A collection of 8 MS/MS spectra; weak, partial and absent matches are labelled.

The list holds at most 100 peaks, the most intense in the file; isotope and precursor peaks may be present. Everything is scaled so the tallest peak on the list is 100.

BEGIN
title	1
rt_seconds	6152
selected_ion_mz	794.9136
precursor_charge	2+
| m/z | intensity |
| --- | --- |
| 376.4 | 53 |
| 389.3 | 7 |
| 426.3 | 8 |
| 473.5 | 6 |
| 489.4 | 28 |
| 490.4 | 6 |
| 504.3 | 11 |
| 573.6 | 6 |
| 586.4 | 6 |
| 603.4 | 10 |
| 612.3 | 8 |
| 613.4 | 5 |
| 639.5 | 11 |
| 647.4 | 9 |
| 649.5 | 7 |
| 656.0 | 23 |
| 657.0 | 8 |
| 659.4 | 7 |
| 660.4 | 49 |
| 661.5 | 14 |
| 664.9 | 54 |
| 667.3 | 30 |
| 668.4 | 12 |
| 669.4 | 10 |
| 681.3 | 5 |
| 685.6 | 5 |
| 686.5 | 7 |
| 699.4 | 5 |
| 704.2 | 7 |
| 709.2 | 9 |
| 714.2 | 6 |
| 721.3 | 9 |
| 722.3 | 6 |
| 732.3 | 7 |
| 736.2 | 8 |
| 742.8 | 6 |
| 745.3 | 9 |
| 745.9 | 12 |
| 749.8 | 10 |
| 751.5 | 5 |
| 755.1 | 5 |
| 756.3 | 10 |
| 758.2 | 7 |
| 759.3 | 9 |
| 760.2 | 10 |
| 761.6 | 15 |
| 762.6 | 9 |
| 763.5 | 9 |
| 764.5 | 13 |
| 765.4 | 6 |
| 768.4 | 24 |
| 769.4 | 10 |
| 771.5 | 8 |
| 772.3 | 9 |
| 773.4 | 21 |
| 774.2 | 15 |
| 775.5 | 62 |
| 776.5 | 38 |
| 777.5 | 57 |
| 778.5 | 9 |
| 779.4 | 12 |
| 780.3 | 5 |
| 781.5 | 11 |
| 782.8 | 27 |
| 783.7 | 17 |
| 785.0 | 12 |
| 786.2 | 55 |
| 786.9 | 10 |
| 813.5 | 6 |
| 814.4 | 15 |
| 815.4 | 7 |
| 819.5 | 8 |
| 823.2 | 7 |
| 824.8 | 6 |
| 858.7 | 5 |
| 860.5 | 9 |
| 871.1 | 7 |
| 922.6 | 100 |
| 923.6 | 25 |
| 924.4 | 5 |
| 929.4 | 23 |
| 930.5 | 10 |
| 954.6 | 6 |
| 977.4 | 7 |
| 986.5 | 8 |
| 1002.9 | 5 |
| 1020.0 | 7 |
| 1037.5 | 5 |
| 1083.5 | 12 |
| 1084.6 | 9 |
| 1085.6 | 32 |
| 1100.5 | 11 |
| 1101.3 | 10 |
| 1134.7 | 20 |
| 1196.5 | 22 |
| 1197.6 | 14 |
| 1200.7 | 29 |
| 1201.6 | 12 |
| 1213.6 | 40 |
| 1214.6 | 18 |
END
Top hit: FLQDYFDGNLK[+229.1629]
ID confidence: 99%
Mods: a TMT 6/10/11-plex tag on K11; Explained intensity: 55%; Source protein: Protein disulfide-isomerase A3 (PDIA3, P30101)
Ions assigned: 376.4 -> y1; 389.3 -> b3; 489.4 -> y2; 490.4 -> y2 isotope; 504.3 -> b4; 586.4 -> y3-17; 603.4 -> y3; 660.4 -> y4; 661.5 -> y4 isotope; 664.9 -> y9^2; 667.3 -> b5; 668.4 -> b5 isotope; 775.5 -> y5; 776.5 -> y5 isotope; 786.2 -> prec-18^2; 814.4 -> b6; 815.4 -> b6 isotope; 922.6 -> y6; 923.6 -> y6 isotope; 929.4 -> b7; 930.5 -> b7 isotope; 986.5 -> b8; 1083.5 -> b9-17; 1084.6 -> b9-17 isotope; 1085.6 -> y7; 1100.5 -> b9; 1196.5 -> b10-17; 1197.6 -> b10-17 isotope; 1200.7 -> y8; 1201.6 -> y8 isotope; 1213.6 -> b10; 1214.6 -> b10 isotope

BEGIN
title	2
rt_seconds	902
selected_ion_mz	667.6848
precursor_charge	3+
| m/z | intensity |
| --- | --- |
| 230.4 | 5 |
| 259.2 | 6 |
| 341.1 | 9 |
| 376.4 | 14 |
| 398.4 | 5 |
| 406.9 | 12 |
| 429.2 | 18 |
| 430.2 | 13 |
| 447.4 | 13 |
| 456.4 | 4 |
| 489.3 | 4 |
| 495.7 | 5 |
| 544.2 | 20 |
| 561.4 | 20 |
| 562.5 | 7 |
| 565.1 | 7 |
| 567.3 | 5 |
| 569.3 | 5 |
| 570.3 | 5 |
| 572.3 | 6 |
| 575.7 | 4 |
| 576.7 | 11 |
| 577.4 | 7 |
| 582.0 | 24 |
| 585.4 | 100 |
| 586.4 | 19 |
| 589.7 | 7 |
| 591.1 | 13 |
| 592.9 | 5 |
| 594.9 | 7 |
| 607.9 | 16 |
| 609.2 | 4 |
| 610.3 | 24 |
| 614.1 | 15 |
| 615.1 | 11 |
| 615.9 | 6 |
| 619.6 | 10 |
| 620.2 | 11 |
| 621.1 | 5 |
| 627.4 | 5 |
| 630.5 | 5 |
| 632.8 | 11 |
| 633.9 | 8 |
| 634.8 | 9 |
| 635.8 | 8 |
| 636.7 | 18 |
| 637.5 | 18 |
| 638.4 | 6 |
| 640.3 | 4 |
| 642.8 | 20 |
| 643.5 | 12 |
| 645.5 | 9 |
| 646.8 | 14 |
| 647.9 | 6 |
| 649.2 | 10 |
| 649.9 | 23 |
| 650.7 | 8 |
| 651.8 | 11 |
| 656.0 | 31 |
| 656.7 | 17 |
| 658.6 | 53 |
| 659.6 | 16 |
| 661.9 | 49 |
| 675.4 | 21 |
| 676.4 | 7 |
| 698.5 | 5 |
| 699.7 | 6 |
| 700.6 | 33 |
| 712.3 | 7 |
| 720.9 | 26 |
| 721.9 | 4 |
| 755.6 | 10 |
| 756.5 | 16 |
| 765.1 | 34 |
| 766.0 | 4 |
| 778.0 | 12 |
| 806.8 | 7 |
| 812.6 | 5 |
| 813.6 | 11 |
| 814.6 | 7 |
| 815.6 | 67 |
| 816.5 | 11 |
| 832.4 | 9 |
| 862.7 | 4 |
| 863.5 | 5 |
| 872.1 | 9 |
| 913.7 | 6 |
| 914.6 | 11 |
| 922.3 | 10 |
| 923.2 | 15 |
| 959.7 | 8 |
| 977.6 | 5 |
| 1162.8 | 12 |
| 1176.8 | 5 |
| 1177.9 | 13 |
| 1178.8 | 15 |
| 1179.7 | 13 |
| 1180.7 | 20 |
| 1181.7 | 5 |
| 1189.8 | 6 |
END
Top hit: SGNLTEDDK[+229.1629]HNNAK[+229.1629]
ID confidence: 99%
Mods: a TMT 6/10/11-plex tag on K9 and a TMT 6/10/11-plex tag on K14; Explained intensity: 41%; Source protein: Plastin-3 (PLS3, P13797)
Ions assigned: 259.2 -> b3; 376.4 -> y1; 406.9 -> y5^2; 429.2 -> y2-18 or y7^3; 447.4 -> y2; 544.2 -> y10^3 or y3-17; 561.4 -> y3; 562.5 -> y3 isotope; 582.0 -> y11^3; 585.4 -> y6^2; 642.8 -> y7^2; 661.9 -> prec-18^3; 675.4 -> y4; 676.4 -> y4 isotope; 700.6 -> y8^2; 720.9 -> b11^2; 765.1 -> y9^2; 778.0 -> b12^2; 812.6 -> y5; 813.6 -> b13^2; 815.6 -> y10^2; 832.4 -> b8; 872.1 -> y11^2; 1189.8 -> b9

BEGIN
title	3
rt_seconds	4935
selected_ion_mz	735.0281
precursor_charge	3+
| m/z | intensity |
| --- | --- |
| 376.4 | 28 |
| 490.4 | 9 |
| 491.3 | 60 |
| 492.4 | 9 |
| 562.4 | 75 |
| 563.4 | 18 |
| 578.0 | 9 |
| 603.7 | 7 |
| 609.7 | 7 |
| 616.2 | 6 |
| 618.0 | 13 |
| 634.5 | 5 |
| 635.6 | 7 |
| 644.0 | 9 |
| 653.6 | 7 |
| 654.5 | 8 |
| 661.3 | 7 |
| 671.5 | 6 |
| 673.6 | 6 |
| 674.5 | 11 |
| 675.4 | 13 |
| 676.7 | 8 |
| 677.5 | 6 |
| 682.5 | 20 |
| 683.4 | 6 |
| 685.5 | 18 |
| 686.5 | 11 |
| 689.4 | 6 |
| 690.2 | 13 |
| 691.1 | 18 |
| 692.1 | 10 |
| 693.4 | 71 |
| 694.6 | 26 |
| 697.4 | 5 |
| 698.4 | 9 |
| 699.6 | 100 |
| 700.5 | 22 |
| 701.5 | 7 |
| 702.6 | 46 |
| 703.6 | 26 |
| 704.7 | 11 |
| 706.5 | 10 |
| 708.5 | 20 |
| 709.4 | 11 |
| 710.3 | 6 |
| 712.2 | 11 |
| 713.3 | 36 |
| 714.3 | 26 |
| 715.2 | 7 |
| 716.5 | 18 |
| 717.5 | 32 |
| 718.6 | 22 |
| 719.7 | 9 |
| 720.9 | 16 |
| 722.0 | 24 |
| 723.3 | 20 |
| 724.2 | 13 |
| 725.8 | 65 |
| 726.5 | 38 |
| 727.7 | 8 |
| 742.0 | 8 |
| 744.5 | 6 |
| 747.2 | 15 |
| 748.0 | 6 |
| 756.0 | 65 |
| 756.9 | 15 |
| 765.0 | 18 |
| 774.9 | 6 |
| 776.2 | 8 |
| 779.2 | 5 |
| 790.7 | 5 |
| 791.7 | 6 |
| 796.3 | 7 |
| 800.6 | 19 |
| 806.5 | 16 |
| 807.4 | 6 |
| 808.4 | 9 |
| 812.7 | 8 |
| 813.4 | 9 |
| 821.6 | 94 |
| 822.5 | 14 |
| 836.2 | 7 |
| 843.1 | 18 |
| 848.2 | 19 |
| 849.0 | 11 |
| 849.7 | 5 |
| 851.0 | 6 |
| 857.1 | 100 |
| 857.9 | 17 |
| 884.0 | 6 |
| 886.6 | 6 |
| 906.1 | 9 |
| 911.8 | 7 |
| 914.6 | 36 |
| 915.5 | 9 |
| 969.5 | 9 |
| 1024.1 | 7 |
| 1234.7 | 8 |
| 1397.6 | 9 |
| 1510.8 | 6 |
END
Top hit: LEYNYNSHNVYIMADK[+229.1629]
ID confidence: 99%
Mods: a TMT 6/10/11-plex tag on K16; Explained intensity: 43%; Source protein: Green fluorescent protein (GFP, P42212)
Ions assigned: 376.4 -> y1; 491.3 -> y2; 492.4 -> y2 isotope; 562.4 -> y3; 563.4 -> y3 isotope; 618.0 -> b10^2; 654.5 -> y14^3; 675.4 -> y4-18; 693.4 -> y4; 694.6 -> y4 isotope; 699.6 -> b11^2; 756.0 -> b12^2; 806.5 -> y5; 807.4 -> y5 isotope; 821.6 -> b13^2; 857.1 -> b14^2; 914.6 -> b15^2; 969.5 -> y6; 1234.7 -> b10; 1397.6 -> b11; 1510.8 -> b12

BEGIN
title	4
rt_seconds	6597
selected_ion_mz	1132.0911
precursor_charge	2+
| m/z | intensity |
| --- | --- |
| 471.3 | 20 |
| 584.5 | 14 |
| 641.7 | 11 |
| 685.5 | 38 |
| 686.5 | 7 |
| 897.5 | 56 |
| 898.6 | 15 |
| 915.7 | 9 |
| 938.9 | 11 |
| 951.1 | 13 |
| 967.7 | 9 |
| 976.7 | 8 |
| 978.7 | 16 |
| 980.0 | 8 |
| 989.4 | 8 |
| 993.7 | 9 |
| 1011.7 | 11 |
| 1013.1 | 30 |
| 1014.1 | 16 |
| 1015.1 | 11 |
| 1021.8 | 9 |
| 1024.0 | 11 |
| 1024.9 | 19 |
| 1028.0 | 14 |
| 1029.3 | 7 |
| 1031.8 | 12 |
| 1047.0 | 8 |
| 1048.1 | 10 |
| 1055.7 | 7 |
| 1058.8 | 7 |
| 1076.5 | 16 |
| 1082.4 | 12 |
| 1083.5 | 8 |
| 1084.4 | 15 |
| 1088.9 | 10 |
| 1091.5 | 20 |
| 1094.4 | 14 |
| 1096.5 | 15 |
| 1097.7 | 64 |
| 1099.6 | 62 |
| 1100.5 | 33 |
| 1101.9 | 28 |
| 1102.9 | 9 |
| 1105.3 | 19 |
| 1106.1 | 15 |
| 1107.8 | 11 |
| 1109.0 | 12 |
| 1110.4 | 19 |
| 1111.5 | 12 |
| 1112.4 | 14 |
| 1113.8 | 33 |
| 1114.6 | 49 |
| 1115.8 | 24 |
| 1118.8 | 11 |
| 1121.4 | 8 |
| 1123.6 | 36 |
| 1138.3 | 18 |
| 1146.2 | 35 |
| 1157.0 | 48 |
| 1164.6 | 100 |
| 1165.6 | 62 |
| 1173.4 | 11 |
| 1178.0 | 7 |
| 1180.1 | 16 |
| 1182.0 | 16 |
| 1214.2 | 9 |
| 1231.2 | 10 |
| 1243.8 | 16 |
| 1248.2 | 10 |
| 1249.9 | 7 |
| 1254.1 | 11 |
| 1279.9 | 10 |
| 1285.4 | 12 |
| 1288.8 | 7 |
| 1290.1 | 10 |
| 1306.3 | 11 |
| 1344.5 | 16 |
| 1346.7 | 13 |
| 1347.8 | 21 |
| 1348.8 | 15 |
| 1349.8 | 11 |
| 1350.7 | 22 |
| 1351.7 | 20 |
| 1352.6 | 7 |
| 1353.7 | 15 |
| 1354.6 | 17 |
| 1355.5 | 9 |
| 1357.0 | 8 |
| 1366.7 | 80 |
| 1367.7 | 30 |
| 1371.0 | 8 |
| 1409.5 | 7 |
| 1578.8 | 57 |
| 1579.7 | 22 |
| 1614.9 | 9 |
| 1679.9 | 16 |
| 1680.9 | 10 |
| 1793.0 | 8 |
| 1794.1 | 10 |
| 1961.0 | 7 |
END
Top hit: [+229.1629]-LQITPDSN[+0.9840]GEQFSSLIQR
ID confidence: 99%
Mods: a TMT 6/10/11-plex tag on the N-terminus and deamidation on N8; Explained intensity: 38%; Source protein: E3 ubiquitin-protein ligase NEDD4-like (NEDD4L, Q96PU5)
Ions assigned: 471.3 -> b2; 584.5 -> b3; 685.5 -> b4; 897.5 -> b6; 898.6 -> b6 isotope; 967.7 -> b7-17; 978.7 -> y8; 1099.6 -> b8; 1100.5 -> b8 isotope; 1123.6 -> prec-18^2; 1164.6 -> y10; 1165.6 -> y10 isotope; 1366.7 -> y12; 1367.7 -> y12 isotope; 1578.8 -> y14; 1579.7 -> y14 isotope; 1679.9 -> y15; 1680.9 -> y15 isotope; 1793.0 -> y16; 1794.1 -> y16 isotope; 1961.0 -> b16

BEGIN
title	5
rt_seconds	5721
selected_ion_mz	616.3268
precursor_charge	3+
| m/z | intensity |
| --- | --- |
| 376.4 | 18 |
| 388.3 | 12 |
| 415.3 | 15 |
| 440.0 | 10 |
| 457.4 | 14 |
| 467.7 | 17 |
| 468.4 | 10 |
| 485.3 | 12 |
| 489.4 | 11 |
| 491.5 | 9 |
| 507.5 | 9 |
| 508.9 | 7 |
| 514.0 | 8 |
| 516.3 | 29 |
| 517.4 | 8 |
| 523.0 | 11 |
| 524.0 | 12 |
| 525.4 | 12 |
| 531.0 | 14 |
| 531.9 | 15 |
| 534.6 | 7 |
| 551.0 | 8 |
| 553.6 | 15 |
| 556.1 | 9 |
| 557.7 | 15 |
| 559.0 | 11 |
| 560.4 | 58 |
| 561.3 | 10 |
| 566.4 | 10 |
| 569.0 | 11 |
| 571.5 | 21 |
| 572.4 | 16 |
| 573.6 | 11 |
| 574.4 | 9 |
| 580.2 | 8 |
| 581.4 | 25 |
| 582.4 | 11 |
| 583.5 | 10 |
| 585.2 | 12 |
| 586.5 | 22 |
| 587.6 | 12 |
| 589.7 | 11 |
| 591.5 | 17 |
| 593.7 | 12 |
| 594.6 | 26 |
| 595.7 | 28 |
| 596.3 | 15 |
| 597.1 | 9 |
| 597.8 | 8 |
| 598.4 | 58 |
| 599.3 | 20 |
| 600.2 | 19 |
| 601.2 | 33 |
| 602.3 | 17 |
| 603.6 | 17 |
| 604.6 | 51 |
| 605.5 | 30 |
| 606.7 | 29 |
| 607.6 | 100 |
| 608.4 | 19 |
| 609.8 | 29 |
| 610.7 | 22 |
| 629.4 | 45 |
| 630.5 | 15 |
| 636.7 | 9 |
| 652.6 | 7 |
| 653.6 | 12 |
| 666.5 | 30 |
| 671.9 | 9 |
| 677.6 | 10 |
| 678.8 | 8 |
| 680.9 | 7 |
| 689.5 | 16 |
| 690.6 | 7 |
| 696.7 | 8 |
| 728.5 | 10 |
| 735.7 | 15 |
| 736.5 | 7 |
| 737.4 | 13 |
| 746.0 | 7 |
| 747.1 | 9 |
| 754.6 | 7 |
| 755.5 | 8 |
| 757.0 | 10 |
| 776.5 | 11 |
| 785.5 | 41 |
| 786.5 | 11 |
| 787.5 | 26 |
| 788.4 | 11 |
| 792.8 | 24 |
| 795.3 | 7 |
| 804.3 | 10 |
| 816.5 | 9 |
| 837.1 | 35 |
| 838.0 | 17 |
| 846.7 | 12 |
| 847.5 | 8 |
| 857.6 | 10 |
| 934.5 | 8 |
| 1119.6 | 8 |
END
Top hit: [+229.1629]-GGVNDN[+0.9840]FQGVLQNVR
ID confidence: 70%
Alternatives: [+229.1629]-GGVN[+0.9840]DNFQGVLQNVR, probability 10%
Too few site-determining ions to place the modification firmly.
Source protein: Thrombospondin-1 (THBS1, P07996)
Ions assigned (top candidate): 388.3 -> y3; 415.3 -> a3; 457.4 -> y8^2; 467.7 -> b7^2; 516.3 -> y4; 517.4 -> y4 isotope; 531.0 -> y9^2; 531.9 -> b8^2; 560.4 -> b9^2; 609.8 -> b10^2; 629.4 -> y5; 630.5 -> y5 isotope; 666.5 -> b11^2; 728.5 -> y6; 785.5 -> y7; 786.5 -> y7 isotope; 787.5 -> b6 or b13^2; 837.1 -> b14^2; 934.5 -> b7; 1119.6 -> b9

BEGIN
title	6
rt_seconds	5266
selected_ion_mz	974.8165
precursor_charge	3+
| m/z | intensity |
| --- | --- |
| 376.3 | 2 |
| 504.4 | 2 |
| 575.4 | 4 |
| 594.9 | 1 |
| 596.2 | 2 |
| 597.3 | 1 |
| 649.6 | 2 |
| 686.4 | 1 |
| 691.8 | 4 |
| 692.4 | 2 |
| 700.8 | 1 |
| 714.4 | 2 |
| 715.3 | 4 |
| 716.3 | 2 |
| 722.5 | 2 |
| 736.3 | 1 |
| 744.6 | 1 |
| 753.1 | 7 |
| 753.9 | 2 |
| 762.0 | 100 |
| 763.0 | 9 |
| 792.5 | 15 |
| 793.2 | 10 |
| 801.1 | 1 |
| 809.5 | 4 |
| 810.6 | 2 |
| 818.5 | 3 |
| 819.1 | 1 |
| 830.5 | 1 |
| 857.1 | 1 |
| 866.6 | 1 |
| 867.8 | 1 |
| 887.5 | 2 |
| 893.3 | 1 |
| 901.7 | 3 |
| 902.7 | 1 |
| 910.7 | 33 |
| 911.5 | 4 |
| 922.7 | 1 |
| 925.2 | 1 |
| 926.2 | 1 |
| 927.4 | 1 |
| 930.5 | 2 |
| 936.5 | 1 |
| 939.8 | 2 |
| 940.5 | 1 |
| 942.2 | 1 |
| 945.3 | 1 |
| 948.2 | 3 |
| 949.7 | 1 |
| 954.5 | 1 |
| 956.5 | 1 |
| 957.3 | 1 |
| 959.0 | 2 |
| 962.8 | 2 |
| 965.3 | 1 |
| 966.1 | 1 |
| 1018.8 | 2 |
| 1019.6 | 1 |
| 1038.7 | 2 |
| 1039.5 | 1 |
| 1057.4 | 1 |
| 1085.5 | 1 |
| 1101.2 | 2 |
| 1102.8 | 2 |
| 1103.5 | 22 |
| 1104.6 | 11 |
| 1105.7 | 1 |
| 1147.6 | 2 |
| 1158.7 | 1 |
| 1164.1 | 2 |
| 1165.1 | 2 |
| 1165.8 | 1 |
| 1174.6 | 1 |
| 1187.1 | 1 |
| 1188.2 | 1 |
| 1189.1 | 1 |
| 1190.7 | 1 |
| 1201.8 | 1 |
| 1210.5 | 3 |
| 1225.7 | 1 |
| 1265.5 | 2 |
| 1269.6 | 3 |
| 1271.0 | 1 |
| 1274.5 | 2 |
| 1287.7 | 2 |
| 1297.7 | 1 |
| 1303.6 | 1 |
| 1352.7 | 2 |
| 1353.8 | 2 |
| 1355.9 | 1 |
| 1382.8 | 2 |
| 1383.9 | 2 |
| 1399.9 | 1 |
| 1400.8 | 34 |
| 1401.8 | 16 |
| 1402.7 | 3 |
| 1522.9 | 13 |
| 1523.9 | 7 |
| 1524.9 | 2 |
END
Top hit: [+229.1629]-SPDSVN[+0.9840]GSEPSIPQSGDTQSFAQK[+229.1629]
ID confidence: 95%
Mods: a TMT 6/10/11-plex tag on the N-terminus, deamidation on N6 and a TMT 6/10/11-plex tag on K24; Explained intensity: 68%; Source protein: Isoform 5 of Golgin subfamily A member 4 (GOLGA4, Q13439-5)
Ions assigned: 504.4 -> y2; 575.4 -> y3; 691.8 -> b12-18^2; 715.3 -> b5; 716.3 -> b5 isotope; 722.5 -> y4; 753.1 -> y12-18^2; 762.0 -> y12^2; 792.5 -> y5-17; 809.5 -> y5; 810.6 -> y5 isotope; 818.5 -> y13^2; 887.5 -> b7; 901.7 -> y15-18^2; 910.7 -> y15^2; 1038.7 -> y7; 1039.5 -> y7 isotope; 1101.2 -> b20^2; 1103.5 -> b9; 1269.6 -> b11-18; 1400.8 -> b12; 1401.8 -> b12 isotope; 1522.9 -> y12; 1523.9 -> y12 isotope

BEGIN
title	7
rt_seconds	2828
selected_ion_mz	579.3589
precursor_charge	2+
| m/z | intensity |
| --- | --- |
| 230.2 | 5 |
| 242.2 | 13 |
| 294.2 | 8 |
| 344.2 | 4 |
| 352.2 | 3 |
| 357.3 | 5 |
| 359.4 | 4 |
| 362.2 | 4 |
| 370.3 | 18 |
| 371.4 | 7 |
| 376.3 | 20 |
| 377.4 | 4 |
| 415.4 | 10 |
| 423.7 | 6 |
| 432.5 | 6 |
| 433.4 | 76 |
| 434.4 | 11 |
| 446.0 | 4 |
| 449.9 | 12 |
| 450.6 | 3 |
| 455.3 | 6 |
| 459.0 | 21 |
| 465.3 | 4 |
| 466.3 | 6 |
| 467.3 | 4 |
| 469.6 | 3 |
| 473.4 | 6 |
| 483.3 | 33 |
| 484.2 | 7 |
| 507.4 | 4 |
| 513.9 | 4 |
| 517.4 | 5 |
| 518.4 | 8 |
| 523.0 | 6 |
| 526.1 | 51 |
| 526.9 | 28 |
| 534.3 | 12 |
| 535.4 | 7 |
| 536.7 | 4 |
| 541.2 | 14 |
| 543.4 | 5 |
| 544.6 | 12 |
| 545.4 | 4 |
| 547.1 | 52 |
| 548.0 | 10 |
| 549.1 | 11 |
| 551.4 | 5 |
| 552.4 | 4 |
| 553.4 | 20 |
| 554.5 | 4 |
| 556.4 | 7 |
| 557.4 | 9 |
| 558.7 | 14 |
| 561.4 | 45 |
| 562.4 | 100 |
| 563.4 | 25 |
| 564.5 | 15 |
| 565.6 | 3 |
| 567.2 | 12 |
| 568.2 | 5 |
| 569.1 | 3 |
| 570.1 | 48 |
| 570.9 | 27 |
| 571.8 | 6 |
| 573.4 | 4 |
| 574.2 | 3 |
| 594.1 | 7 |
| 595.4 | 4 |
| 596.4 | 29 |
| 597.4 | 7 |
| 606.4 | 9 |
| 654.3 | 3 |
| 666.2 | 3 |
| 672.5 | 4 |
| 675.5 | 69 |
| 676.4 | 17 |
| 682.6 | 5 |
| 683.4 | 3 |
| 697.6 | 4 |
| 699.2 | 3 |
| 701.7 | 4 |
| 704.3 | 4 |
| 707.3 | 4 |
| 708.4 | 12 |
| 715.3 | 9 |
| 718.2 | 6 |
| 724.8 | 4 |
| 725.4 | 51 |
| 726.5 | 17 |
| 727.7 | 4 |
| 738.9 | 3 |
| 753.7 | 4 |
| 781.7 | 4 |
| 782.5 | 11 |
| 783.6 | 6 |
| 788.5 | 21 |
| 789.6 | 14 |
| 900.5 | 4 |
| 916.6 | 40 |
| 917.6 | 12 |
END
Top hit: IQQIIEGK[+229.1629]
ID confidence: 99%
Mods: a TMT 6/10/11-plex tag on K8; Explained intensity: 53%; Source protein: Dynamin-like GTPase OPA1, mitochondrial (OPA1, O60313)
Ions assigned: 242.2 -> b2; 352.2 -> b3-18; 370.3 -> b3; 376.3 -> y1; 377.4 -> y1 isotope; 433.4 -> y2; 434.4 -> y2 isotope; 459.0 -> y6^2; 465.3 -> b4-18; 466.3 -> b4-17; 483.3 -> b4; 484.2 -> b4 isotope; 562.4 -> y3; 563.4 -> y3 isotope; 570.1 -> prec-18^2; 596.4 -> b5; 597.4 -> b5 isotope; 675.5 -> y4; 676.4 -> y4 isotope; 708.4 -> b6-17; 725.4 -> b6; 726.5 -> b6 isotope; 782.5 -> b7; 783.6 -> b7 isotope; 788.5 -> y5; 789.6 -> y5 isotope; 916.6 -> y6; 917.6 -> y6 isotope

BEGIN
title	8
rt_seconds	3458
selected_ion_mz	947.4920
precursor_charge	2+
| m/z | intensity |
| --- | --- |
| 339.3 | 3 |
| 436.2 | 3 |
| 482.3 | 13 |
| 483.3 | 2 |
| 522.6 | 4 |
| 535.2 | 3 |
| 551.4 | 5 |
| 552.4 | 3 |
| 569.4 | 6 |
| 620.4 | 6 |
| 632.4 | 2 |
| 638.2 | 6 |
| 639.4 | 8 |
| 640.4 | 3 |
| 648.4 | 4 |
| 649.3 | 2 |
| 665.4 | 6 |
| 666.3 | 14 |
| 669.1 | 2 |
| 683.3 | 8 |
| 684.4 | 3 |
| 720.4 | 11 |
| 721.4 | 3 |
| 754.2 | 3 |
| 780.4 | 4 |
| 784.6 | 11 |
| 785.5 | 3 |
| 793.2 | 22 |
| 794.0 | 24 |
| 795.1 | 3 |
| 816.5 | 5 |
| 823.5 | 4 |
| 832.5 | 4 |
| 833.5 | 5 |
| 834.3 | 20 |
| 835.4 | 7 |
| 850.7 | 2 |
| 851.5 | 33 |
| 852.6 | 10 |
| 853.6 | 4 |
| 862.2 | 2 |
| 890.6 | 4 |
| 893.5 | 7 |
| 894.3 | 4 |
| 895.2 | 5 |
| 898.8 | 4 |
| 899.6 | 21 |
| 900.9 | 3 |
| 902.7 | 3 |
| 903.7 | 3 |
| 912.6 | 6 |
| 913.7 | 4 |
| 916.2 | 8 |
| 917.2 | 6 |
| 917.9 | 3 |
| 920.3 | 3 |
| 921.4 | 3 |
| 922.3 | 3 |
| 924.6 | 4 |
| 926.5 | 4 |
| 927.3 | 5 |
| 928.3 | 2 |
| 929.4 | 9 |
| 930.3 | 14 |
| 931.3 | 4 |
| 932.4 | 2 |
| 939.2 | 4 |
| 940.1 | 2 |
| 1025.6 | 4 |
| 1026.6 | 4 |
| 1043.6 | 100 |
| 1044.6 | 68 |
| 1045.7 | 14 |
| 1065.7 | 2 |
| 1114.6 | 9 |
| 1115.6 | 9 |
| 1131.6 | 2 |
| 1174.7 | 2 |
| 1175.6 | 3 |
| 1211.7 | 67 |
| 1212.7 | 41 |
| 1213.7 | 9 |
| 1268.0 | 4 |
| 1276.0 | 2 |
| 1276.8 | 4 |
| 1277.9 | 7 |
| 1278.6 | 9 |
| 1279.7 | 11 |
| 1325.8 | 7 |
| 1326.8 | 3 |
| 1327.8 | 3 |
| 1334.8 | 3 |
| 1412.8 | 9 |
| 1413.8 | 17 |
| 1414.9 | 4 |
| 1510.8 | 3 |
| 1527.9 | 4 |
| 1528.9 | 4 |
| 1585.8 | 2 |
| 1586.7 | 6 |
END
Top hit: PGLVDSNPAPPESQEK[+229.1629]
ID confidence: 99%
Mods: a TMT 6/10/11-plex tag on K16; Explained intensity: 54%; Source protein: Cytochrome c oxidase copper chaperone (COX17, Q14061)
Ions assigned: 339.3 -> a4; 482.3 -> b5; 483.3 -> b5 isotope; 551.4 -> b6-18; 569.4 -> b6; 665.4 -> b7-18; 666.3 -> b7-17; 683.3 -> b7; 684.4 -> b7 isotope; 720.4 -> y4; 721.4 -> y4 isotope; 780.4 -> b8; 823.5 -> a9; 832.5 -> y5-17; 833.5 -> b9-18; 851.5 -> b9; 852.6 -> b9 isotope; 929.4 -> y6-17; 1025.6 -> y7-18; 1026.6 -> y7-17; 1043.6 -> y7; 1044.6 -> y7 isotope; 1114.6 -> y8; 1174.7 -> b12; 1211.7 -> y9; 1212.7 -> y9 isotope; 1325.8 -> y10; 1326.8 -> y10 isotope; 1412.8 -> y11; 1510.8 -> y12-17; 1527.9 -> y12; 1528.9 -> y12 isotope

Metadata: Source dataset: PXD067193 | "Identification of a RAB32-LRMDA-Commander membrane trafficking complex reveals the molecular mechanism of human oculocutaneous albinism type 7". This sample is of Homo sapiens origin. Enzymatic digestion was performed using trypsin. MS2 fragmentation method: CID. Low-resolution MS/MS; allow 0.5 m/z on fragment masses.